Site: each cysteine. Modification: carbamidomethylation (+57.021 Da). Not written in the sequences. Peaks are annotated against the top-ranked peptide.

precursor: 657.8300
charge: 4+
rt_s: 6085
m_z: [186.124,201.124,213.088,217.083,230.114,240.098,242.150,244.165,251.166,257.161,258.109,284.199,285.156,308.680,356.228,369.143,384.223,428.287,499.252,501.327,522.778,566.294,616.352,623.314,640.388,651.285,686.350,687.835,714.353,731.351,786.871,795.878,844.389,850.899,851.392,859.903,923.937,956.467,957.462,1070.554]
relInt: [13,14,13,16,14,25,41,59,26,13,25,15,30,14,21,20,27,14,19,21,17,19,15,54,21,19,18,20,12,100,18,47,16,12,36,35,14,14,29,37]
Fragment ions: y4 at 501.327 | y4++ at 251.166 | y5 at 616.352 | y5++ at 308.680 | y9++ at 522.778 | y10++ at 566.294 | y11++ at 623.314 | y12++ at 687.835 | y13++ at 731.351 | y14++ at 795.878 | y15++ at 859.903 | y16++ at 923.937 | b3 at 284.199 | y6-NH3 at 714.353 | y8-NH3 at 956.467 | y14-H2O++ at 786.871 | y15-H2O++ at 850.899 | y15-NH3++ at 851.392 | internal-ES at 217.083 | internal-QE-CO at 230.114 | internal-QE-H2O at 240.098 | internal-IQ at 242.150 | internal-QE at 258.109 | internal-IQEQ at 499.252
Interpretation: AVIQEQLQQESENSAELDDIRGR
Posterior probability: 0.99
Other contenders: none in contention
Mods: none
Elemental formula: C107H178N34O43
Intensity explained: 63%
Backbone bonds with an ion: 11 of 22
Source protein: Myosin-11 (nmy-1, Q20641)
Measured neutral mass: 2627.291 Da
Order not fixed by the main ion series: A1-I3, Q4-L7, A15-D18, I20-R23

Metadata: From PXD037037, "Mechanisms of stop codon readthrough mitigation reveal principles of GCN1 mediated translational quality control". The study covers Caenorhabditis elegans and Homo sapiens. The peptides result from digestion with trypsin. Spectra from Q Exactive HF, fragmentation method HCD.